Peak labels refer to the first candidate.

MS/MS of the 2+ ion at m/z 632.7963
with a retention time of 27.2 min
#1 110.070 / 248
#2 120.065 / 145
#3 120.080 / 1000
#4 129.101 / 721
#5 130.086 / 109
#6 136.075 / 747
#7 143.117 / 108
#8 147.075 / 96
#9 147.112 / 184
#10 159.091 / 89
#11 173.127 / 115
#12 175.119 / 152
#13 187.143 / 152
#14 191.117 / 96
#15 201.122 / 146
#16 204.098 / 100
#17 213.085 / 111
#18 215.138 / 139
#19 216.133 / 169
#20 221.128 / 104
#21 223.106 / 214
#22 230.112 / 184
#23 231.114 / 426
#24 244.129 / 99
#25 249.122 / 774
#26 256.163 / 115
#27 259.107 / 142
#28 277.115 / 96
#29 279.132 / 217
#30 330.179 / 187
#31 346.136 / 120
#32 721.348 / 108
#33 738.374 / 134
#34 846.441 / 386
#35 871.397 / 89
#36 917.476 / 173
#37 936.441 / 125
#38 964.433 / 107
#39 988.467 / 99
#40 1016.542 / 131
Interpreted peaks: 120.065 (y1); 738.374 (y6); 988.467 (y8); 277.115 (b2); 230.112 (y2-18); 721.348 (y6-17); 259.107 (b2-18); 346.136 (b3-18); 871.397 (b7-18); 249.122 (a2); 216.133 (SK internal); 120.080 (immonium F); 136.075 (immonium Y)
Best hit: EFSYSKFQQT
ID confidence: 0.50
Neutral mass: 1263.578 Da

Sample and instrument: Experimental condition: organism: human gut metagenome; material: feces (ex vivo cultured gut microbiota). Digestion of the proteins employed trypsin. Instrument used: Orbitrap Exploris 480. Fragmentation used: HCD.